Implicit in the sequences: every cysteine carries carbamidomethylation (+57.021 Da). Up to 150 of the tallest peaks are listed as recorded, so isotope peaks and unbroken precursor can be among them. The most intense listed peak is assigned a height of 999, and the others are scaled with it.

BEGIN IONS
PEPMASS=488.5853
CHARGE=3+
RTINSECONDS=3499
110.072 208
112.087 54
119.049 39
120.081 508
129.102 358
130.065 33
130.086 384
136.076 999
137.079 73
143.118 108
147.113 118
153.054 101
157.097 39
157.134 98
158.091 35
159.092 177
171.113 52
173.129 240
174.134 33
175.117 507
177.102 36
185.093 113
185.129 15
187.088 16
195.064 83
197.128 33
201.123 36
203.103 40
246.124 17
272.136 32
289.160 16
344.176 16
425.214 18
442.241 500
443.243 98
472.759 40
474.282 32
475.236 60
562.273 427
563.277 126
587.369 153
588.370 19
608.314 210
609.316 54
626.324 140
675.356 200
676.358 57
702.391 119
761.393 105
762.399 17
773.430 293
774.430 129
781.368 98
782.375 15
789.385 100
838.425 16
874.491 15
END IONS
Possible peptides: {"RLGDPSYLSWNR": "99%"}
Molecular formula: C65H98N20O19 | Monoisotopic mass: 1462.7317 Da | Mass error: +1.6 ppm | Matched intensity: 61% | Residues the ladder does not order: R1-D4, P5-S6
Labelled peaks:
  136.076 imm(Y)
  175.117 y1
  442.241 b4
  562.273 y4
  173.129 internal LS-CO
  608.314 b6-H2O
  675.356 y5
  159.092 imm(W)
  626.324 b6
  563.277 y4 M+1
  185.093 internal PS
  143.118 internal LG-CO
  761.393 a7
  789.385 b7
  443.243 b4 M+1
  137.079 imm(Y) M+1
  475.236 y3
  676.358 y5 M+1
  112.087 imm(R-NH3)
  609.316 b6-H2O M+1
  171.113 internal LG
  157.097 internal PS-CO
  201.123 internal LS
  158.091 y1-NH3
  174.134 internal LS-CO M+1
  272.136 y2-NH3
  425.214 b4-NH3
  762.399 a7 M+1
  289.160 y2
  838.425 y6

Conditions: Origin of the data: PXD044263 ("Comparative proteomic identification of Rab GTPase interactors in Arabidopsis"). The sample under study is from Arabidopsis thaliana. Conditions of this sample: strain: Col-0; material: roots; treatment: naphthyl acetic acid; dose: 5 µM; time: 3 days after treatment (17 days growth); medium: 0.3x Murashige and Skoog, 1% sucrose, liquid; extract: anti-GFP co-immunoprecipitation of crosslinked microsomes. The peptides come from proteins digested with trypsin. Analysis was carried out on Q Exactive.